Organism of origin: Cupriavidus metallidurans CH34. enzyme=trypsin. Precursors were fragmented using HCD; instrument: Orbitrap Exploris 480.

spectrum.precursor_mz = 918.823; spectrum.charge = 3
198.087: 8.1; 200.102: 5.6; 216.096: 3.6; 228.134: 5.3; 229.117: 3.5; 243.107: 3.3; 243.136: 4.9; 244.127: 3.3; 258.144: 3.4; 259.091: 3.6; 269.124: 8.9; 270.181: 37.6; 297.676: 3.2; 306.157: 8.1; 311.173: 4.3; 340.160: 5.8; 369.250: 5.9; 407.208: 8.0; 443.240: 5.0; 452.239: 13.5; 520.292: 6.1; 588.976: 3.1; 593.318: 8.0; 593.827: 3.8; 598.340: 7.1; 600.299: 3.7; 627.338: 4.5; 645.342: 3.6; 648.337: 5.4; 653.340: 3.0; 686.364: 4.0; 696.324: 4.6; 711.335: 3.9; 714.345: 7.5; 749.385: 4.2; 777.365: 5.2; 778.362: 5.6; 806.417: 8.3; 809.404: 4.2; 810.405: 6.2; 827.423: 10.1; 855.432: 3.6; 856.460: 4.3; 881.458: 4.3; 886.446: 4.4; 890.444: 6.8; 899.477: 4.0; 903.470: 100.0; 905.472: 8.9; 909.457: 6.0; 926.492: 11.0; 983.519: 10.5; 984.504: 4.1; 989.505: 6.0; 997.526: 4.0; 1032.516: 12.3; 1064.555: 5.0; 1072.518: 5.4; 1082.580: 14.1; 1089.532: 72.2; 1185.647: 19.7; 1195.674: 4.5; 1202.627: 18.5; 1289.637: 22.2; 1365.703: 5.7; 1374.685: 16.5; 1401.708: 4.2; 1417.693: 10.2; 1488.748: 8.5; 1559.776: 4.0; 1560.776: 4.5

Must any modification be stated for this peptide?
No, nothing to report.

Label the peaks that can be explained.
y2 = 306.157; y3 = 407.208; y4 = 520.292; y5 = 648.337; y6 = 749.385; y7 = 806.417; y8 = 903.470; y8²⁺ = 452.239; y9 = 1032.516; y10 = 1089.532; y11 = 1202.627; y12 = 1289.637; y12²⁺ = 645.342; y13 = 1417.693; y14 = 1488.748; y15 = 1559.776; y21²⁺ = 1064.555; b3 = 270.181; b4 = 369.250; b7 = 627.338; b9 = 827.423; b10 = 926.492; b11 = 983.519; b12 = 1082.580; b13 = 1195.674; y8-NH3 = 886.446; y8-H2O²⁺ = 443.240; y10-NH3 = 1072.518; b9-H2O = 809.404; b9-NH3 = 810.405; b10-NH3 = 909.457; int(QS-H2O) = 198.087; int(AQ) = 200.102; int(QS) = 216.096; int(AVG) = 228.134; int(SIG) = 258.144; y15 isotope = 1560.776

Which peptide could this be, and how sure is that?
GVLVNSGEAVGVIAAQSIGEPGTQLTMR
Probability correct: 99%

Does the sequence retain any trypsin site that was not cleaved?
No missed sites.

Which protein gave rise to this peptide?
DNA-directed RNA polymerase subunit beta' (rpoC, Q1LI21), residues 912 to 939.

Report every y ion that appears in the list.
y2, y3, y4, y5, y6, y7, y8, y9, y10, y11, y12, y13, y14, y15 and y21.

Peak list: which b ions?
b3, b4, b7, b9, b10, b11, b12 and b13.